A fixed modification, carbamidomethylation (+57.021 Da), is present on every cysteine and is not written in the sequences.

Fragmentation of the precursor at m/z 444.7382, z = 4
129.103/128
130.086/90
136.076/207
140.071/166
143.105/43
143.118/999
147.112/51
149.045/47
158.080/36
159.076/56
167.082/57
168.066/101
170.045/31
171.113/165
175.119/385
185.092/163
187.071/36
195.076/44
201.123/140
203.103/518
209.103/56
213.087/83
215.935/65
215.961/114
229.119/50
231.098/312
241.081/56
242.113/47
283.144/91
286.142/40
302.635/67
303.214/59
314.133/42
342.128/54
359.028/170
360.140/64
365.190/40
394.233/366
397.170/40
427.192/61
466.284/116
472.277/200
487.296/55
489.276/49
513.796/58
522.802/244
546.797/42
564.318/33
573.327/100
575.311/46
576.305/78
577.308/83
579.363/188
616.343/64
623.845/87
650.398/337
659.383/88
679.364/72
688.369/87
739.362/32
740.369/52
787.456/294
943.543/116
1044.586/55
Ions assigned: 136.076 (immonium Y), 143.118 (a2), 159.076 (int TG), 171.113 (b2), 175.119 (y1), 185.092 (int TT-H2O), 203.103 (int TT), 209.103 (int HA), 213.087 (int TE-H2O), 231.098 (int TE), 303.214 (y2), 342.128 (int TEE-H2O), 360.140 (int TEE), 365.190 (int GVHA), 394.233 (y6^2+), 466.284 (y3), 472.277 (y8^2+), 513.796 (y9-H2O^2+), 522.802 (y9^2+), 564.318 (y10-H2O^2+), 573.327 (y10^2+), 579.363 (y4), 623.845 (y11^2+), 650.398 (y5), 679.364 (y12-H2O^2+), 688.369 (y12^2+), 787.456 (y6), 943.543 (y8), 1044.586 (y9)
Top candidate: GITEETTTGVHALYKR (almost certain, 99%)
Formula: C77H126N22O26 | Matched intensity: 70% | Bonds covered: 12 of 15 | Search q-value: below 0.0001 | Species: Echinococcus multilocularis | Neutral mass: 1774.924 Da | Order not shown by the fragments: G1-I2, T3-E4, G9-V10

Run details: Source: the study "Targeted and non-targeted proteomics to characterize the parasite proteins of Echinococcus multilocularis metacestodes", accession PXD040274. The sample was sourced from Echinococcus multilocularis. Recorded for this sample: material: metacestode vesicle tissue; method: nanoLC C18, Q Exactive, data-dependent label-free. The protease here was trypsin. Method used for fragmentation: HCD.